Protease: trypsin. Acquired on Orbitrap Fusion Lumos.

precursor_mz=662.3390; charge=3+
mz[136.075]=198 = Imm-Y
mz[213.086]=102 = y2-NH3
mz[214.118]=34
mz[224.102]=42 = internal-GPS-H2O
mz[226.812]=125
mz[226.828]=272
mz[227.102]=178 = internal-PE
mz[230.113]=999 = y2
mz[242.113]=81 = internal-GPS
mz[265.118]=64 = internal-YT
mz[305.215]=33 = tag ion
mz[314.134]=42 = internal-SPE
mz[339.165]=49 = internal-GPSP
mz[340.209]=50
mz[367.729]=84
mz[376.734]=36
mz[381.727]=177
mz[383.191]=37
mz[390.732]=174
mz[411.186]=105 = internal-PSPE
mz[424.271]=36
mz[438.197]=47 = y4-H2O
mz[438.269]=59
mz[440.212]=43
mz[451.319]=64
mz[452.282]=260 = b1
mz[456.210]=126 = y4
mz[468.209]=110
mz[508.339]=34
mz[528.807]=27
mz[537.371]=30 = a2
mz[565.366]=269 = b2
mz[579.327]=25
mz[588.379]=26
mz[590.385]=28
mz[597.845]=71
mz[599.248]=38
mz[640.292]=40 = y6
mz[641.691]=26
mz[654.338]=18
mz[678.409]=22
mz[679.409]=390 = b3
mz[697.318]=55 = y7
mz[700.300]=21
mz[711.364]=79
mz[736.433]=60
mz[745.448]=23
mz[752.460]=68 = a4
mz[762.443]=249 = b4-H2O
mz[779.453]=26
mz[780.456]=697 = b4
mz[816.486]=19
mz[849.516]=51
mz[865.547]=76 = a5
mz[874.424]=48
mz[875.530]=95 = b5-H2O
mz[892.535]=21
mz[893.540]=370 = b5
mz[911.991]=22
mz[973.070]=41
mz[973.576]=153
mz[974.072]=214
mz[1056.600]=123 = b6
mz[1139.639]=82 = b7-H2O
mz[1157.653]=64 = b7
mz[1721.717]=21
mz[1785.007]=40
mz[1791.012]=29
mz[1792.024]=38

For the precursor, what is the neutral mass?
Applying (m/z − 1.00728) × 3 yields 1983.995 Da.

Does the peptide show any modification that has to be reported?
Yes. Modification entry: a TMTpro tag on the N-terminus.

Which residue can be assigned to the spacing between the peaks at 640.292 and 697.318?
A residue mass of 57.021, that of glycine (G), matches the observed gap of 57.026.

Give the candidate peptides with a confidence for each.
1. [+304.2071]-FLNTLYTMGPSPEPN, 99%

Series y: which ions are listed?
y2, y4, y6 and y7.

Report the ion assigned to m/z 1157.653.
m/z 1157.653 is labelled b7, which refers to the first 7 residues (FLNTLYT), charge 1+.